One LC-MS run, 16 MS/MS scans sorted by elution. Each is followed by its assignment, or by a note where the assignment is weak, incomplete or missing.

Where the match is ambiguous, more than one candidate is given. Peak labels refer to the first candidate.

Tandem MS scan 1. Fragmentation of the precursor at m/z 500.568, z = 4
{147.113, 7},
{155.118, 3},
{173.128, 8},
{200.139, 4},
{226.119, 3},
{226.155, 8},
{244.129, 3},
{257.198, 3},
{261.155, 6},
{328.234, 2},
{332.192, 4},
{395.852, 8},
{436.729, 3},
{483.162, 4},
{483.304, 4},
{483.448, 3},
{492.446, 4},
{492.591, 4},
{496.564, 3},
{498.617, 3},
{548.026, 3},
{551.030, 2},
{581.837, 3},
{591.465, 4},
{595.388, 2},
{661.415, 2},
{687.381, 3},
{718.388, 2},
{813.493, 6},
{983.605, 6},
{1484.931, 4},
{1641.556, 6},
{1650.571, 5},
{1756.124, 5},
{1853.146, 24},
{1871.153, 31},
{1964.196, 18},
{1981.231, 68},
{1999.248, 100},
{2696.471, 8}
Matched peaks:
y1 +K	147.113
y18	1756.124
y19 +D	1871.153
b2 +KD	244.129
b8	813.493
b19	1853.146
y2-H2O	257.198
b2-H2O	226.119
p	1999.248
internal-KAK	328.234
Candidate peptides:
#1 KDKGGKAKKTAAAGGKKVKK [possible]

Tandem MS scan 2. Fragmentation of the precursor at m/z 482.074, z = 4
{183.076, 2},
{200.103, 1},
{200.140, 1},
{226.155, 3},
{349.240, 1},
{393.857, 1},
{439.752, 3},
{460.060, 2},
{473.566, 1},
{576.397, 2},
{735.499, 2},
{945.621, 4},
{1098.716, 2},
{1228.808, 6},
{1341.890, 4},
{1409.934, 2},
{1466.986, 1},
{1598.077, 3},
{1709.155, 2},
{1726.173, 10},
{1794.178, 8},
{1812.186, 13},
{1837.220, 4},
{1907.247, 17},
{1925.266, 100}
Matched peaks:
y10	1228.808
y11 +I	1341.890
y12++ +K	735.499
y13 +K	1598.077
y14 +K	1726.173
b2 +AQ	200.103
b6++	349.240
b12	1409.934
b15 +KQK	1794.178
y14-NH3	1709.155
y15-NH3	1837.220
b2-NH3	183.076
p	1925.266
Candidate peptides:
#1 AQKKKISQKKLKKQKL [probable]

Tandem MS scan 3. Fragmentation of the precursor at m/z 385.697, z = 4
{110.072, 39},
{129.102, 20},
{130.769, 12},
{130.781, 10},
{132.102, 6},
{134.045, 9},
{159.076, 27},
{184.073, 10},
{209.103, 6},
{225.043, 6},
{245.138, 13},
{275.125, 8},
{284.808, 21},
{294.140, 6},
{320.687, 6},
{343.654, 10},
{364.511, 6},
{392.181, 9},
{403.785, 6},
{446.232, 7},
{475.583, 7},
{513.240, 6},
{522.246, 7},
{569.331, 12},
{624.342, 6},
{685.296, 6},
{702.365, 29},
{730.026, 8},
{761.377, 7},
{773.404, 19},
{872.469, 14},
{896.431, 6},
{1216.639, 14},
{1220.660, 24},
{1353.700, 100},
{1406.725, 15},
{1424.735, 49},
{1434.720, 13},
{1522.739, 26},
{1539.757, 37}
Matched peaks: no ion series assigned
Candidate peptides: not identified

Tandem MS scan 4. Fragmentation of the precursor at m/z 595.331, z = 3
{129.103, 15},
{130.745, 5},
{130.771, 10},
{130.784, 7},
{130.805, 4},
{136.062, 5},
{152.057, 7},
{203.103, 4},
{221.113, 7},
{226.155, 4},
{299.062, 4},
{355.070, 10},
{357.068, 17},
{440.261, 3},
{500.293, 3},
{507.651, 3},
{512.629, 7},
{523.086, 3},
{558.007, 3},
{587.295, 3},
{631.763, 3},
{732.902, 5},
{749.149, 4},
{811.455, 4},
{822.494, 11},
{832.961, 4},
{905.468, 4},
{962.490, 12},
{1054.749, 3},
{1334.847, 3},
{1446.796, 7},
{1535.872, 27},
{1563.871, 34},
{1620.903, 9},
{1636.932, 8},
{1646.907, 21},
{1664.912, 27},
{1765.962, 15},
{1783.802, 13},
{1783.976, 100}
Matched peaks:
y2 +TT	221.113
y9	905.468
y10 +G	962.490
b5	500.293
b8 +PPK	822.494
b9++ +G	440.261
b15++	732.902
b16 +V	1563.871
b17 +T	1664.912
b17++	832.961
y2-H2O	203.103
b15-H2O	1446.796
b17-H2O	1646.907
a16	1535.872
a17	1636.932
p	1783.976
Candidate peptides:
#1 RKASGPPKGPSRASSVTT [probable]

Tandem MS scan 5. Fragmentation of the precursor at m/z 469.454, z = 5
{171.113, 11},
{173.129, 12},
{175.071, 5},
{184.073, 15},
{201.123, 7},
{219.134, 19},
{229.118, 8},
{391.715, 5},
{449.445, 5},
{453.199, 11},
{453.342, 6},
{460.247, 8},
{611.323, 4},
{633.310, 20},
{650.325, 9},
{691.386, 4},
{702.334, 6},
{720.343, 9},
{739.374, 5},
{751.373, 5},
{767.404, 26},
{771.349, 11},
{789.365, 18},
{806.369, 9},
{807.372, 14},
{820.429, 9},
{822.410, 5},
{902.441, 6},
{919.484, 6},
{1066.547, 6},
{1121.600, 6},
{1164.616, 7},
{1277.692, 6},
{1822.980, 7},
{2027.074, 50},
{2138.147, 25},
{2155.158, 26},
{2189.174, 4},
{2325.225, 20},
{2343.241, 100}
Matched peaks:
y7++	391.715
y8 +H	919.484
y8++	460.247
y9 +F	1066.547
y15	1822.980
y17 +GF	2027.074
y18 +K	2155.158
y19++ +S	1121.600
b10	1164.616
b11 +L	1277.692
y18-NH3	2138.147
p	2343.241
Candidate peptides:
#1 TSKGFQRPVYLFHKARSPSH [probable]

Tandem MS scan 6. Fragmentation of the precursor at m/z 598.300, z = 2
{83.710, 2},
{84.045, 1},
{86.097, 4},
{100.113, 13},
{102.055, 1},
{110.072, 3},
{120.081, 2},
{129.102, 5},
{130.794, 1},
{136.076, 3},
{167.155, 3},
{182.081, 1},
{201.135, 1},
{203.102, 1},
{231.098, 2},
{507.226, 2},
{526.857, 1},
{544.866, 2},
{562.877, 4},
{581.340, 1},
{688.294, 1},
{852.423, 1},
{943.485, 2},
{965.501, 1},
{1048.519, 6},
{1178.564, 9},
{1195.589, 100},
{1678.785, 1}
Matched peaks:
y1 +Y	182.081
y7	852.423
y8 +I	965.501
b2 +TE	231.098
b8	943.485
a2	203.102
p	1195.589
imm E-H2O	84.045
imm L/I	86.097
imm E	102.055
imm Y	136.076
Candidate peptides:
#1 TEIQRVSEAY [probable]

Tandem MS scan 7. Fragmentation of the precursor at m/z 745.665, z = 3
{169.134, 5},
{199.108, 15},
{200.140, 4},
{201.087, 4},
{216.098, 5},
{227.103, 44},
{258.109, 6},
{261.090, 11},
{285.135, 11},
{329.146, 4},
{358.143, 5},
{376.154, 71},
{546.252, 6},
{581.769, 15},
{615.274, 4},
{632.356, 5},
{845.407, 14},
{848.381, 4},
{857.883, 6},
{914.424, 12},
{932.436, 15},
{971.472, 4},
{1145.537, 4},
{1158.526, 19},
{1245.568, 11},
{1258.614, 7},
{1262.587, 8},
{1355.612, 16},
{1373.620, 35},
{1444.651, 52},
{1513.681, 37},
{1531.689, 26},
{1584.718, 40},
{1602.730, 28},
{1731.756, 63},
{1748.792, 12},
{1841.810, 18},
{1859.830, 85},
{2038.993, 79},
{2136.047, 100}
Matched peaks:
y3 +PEM	376.154
b2 +FH	285.135
b6	845.407
b7 +S	932.436
b9 +PE	1158.526
b10 +S	1245.568
b11 +Q	1373.620
b12 +A	1444.651
b13 +S	1531.689
b14 +A	1602.730
b15 +E	1731.756
b16 +Q	1859.830
y2-H2O	261.090
y3-H2O	358.143
b7-H2O	914.424
b11-H2O	1355.612
b13-H2O	1513.681
b14-H2O	1584.718
b15-NH3++	857.883
b16-H2O	1841.810
internal-PE-CO	199.108
internal-AE	201.087
internal-SQ	216.098
internal-PE	227.103
internal-EQ	258.109
internal-AEQ	329.146
Candidate peptides:
#1 FHQRFESPESQASAEQPEM [confident]

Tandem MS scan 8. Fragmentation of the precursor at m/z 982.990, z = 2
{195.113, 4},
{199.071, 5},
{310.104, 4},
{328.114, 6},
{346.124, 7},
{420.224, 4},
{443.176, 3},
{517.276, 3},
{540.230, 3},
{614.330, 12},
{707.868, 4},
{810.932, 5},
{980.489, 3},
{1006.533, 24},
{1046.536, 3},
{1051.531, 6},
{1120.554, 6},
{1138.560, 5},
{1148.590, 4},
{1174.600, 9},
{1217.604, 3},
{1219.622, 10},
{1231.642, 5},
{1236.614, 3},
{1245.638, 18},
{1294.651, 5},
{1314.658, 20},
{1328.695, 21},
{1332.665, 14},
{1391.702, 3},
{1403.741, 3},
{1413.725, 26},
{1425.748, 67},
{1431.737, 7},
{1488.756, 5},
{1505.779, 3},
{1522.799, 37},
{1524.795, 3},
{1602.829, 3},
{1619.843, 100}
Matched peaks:
y10	1006.533
y12 +PQ	1231.642
y13 +P	1328.695
y14 +P	1425.748
y15 +P	1522.799
y16 +P	1619.843
b3 +(ac)-SSE	346.124
b4 +P	443.176
b5 +P	540.230
y15-NH3	1505.779
y16-NH3	1602.829
b2-H2O	199.071
b3-H2O	328.114
internal-PP	195.113
internal-PPPQ	420.224
internal-PPPPQ	517.276
internal-PPPPPQ	614.330
Candidate peptides:
#1 (ac)-SSEPPPPPQPPTHQASVGL [probable]

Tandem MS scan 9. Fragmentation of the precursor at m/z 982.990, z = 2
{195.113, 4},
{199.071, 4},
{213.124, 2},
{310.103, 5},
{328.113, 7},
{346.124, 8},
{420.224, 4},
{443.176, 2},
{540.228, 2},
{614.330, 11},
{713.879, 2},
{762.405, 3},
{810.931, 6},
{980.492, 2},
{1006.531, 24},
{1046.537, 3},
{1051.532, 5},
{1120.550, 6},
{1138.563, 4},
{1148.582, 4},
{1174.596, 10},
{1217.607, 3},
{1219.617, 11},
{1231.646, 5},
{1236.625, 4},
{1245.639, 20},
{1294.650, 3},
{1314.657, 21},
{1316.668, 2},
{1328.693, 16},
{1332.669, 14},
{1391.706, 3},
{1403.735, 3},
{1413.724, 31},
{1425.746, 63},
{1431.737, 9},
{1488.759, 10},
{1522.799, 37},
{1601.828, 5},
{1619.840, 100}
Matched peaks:
y10	1006.531
y12 +PQ	1231.646
y13 +P	1328.693
y14 +P	1425.746
y15 +P	1522.799
y16 +P	1619.840
b3 +(ac)-SSE	346.124
b4 +P	443.176
b5 +P	540.228
y16-H2O	1601.828
b2-H2O	199.071
b3-H2O	328.113
internal-PP	195.113
internal-PPPQ	420.224
internal-PPPPPQ	614.330
Candidate peptides:
#1 (ac)-SSEPPPPPQPPTHQASVGL [probable]

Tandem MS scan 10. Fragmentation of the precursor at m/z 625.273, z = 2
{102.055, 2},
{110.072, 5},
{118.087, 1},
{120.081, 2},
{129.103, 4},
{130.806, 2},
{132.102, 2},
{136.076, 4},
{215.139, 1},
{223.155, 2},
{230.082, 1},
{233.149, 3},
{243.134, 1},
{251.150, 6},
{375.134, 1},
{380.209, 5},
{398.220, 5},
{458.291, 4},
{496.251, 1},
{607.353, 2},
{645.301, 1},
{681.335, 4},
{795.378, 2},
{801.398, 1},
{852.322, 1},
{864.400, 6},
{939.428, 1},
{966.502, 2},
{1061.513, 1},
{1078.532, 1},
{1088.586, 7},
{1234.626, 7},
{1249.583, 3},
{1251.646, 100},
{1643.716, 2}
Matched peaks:
y1 +V	118.087
y7	852.322
b2 +HL	251.150
b3 +F	398.220
b3-H2O	380.209
a2	223.155
imm E	102.055
imm H	110.072
imm F	120.081
Candidate peptides:
#1 HLFEDDM(ox)VEV [unlikely]

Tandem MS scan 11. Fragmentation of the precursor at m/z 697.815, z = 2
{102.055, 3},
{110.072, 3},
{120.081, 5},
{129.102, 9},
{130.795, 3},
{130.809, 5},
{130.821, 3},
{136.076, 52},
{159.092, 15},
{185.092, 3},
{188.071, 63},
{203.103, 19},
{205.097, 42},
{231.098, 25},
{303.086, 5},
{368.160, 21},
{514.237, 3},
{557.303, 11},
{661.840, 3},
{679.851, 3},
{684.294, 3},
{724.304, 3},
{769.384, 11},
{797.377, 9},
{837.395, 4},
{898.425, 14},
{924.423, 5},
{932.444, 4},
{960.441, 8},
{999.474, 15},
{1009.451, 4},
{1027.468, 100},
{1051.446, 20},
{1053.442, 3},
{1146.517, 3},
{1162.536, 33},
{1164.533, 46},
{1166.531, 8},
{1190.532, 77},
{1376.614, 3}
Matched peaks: no ion series assigned
Candidate peptides: not identified

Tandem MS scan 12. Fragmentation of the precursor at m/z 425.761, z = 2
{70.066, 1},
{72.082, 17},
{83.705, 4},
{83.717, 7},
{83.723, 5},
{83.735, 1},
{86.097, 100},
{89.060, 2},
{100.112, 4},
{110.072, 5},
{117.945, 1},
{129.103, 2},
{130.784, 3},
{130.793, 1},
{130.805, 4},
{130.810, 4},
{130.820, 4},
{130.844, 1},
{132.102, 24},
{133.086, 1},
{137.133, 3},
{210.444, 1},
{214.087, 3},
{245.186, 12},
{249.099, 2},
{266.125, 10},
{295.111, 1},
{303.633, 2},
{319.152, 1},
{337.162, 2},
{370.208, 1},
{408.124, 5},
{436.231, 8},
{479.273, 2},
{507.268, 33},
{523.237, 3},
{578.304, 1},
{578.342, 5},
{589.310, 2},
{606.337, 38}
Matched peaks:
y1 +L	132.102
y2 +I	245.186
b2 +HQ	266.125
b3 +A	337.162
b4 +V	436.231
b5 +A	507.268
b6 +V	606.337
b2-NH3	249.099
b3-H2O	319.152
b6-NH3	589.310
a5	479.273
a6	578.342
internal-QAVA	370.208
imm V	72.082
imm L/I	86.097
imm H	110.072
Candidate peptides:
#1 HQAVAVIL [probable]

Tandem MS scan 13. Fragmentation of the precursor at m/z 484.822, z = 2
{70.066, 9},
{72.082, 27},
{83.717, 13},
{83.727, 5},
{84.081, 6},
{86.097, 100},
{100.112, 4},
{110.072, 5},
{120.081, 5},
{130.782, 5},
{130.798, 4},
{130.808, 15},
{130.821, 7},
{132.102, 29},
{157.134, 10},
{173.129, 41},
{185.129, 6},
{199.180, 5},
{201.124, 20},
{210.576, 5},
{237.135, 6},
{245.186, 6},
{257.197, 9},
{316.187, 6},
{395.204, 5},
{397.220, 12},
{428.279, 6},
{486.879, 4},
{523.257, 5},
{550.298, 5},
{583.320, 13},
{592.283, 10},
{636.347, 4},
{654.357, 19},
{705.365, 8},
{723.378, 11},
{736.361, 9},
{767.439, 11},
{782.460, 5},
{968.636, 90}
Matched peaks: no ion series assigned
Candidate peptides: not identified

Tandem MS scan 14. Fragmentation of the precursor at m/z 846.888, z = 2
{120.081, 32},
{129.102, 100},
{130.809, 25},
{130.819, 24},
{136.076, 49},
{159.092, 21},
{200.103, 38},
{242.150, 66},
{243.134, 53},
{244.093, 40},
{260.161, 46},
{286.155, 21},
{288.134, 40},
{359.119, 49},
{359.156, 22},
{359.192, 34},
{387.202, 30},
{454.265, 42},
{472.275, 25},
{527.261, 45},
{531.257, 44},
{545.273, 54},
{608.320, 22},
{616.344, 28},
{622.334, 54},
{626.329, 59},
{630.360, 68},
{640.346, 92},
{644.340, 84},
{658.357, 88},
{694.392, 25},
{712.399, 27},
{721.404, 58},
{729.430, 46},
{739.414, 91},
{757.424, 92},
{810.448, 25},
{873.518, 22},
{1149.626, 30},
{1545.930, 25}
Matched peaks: no ion series assigned
Candidate peptides: unassigned

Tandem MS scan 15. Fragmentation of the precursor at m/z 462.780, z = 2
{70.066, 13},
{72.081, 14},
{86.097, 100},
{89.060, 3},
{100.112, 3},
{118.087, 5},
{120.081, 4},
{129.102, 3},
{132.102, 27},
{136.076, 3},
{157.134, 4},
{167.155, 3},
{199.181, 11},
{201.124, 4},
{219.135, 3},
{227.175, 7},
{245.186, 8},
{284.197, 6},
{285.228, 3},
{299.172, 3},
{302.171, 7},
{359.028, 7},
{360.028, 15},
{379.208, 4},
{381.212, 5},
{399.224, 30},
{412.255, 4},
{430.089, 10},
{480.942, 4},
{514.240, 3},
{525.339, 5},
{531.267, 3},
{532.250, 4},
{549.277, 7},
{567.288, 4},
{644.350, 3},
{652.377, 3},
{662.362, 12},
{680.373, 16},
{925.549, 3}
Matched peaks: no ion series assigned
Candidate peptides: not identified

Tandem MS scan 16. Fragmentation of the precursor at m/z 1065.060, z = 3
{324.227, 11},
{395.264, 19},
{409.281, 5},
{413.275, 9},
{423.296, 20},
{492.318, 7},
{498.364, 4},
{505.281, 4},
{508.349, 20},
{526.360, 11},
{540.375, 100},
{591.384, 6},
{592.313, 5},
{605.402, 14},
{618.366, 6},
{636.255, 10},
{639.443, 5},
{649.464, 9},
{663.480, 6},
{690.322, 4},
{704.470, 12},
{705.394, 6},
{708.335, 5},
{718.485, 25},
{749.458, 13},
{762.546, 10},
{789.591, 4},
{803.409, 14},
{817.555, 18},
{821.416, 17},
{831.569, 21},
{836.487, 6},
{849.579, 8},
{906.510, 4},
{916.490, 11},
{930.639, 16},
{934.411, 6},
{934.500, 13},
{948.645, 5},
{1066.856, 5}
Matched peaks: no ion series assigned
Candidate peptides: no reliable match

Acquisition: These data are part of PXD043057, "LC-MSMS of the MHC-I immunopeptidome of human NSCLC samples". Taxonomy: Homo sapiens. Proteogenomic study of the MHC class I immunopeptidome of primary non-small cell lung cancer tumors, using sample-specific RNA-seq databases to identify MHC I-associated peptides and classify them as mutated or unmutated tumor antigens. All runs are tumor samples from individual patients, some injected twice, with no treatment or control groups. Conditions of this sample: material: lung tumor tissue; clinical group: non-small cell lung carcinoma; extract: MHC class I immunoprecipitation (W6/32), eluted peptides. Digestion protocol: none (no protease). Note that the instrument was orbitrap.